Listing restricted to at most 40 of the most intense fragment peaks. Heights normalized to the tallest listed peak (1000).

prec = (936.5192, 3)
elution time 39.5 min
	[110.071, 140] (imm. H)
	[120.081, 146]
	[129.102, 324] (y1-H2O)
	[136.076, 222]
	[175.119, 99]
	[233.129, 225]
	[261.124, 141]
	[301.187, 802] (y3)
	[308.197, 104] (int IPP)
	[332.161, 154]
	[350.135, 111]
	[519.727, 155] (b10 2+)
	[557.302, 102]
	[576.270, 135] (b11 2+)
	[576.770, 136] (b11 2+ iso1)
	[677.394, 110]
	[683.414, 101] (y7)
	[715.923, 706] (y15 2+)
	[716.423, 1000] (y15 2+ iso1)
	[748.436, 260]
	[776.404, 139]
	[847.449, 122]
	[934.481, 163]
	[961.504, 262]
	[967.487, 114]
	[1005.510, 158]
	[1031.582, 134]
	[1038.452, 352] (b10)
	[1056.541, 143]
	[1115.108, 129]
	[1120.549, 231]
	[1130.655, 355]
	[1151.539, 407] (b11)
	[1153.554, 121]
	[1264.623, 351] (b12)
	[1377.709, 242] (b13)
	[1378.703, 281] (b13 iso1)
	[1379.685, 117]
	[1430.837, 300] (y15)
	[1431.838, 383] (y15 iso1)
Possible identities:
1) NGELHEASAELLIPPAGQLLAPSVVPGK	0.60
2) other	0.40
Neutral mass: 2806.536 Da

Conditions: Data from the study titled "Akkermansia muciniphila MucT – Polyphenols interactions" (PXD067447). The material is from Akkermansia muciniphila ATCC BAA-835. The sample: strain: MucT (ATCC BAA-835); material: cells; medium: basal medium; treatment: vehicle control; time: 21 h. The digesting enzyme was trypsin. Spectra were recorded on Orbitrap Exploris 480 using HCD fragmentation.